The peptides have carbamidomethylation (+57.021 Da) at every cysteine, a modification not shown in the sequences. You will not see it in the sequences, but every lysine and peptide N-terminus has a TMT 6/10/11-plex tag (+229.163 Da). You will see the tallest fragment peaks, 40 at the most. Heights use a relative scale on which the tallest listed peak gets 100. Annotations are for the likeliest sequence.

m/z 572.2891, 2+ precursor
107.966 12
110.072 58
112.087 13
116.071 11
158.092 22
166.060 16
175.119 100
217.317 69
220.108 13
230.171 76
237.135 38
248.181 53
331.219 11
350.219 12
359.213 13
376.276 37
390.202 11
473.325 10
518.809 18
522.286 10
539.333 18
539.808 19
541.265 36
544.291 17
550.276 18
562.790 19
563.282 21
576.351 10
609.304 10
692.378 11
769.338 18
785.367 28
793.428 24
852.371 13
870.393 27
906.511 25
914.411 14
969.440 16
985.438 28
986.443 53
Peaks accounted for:
175.119 → y1 +R
785.367 → y6
359.213 → b1 +E
522.286 → b2 +Y
609.304 → b3 +S
769.338 → b4 +C
870.393 → b5 +T
969.440 → b6 +V
158.092 → y1-NH3
852.371 → b5-H2O
331.219 → a1
563.282 → prec-H2O^2+
112.087 → imm. R-NH3
230.171 → cleaved tag
Top candidate: EYSCTVR
Match probability: 99%
Close rivals: n/a
Formula: C45[13C]4H79N12[15N]O16S | Error: +3.8 ppm | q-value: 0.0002 | Protein: FERM domain containing 5 (Frmd5, A0ABK0LPZ1) | Residues: 16-22 | Taxon: Rattus norvegicus | Observed mass: 1142.564 Da

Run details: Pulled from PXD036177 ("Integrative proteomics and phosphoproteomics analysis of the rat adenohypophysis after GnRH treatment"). Species sampled: Rattus norvegicus. Sample conditions: material: adenohypophysis; multiplexed conditions: negative control and GnRH (gonadorelin) treated. The enzyme used for digestion was trypsin. Mass spectrometer Q Exactive HF, fragmentation HCD.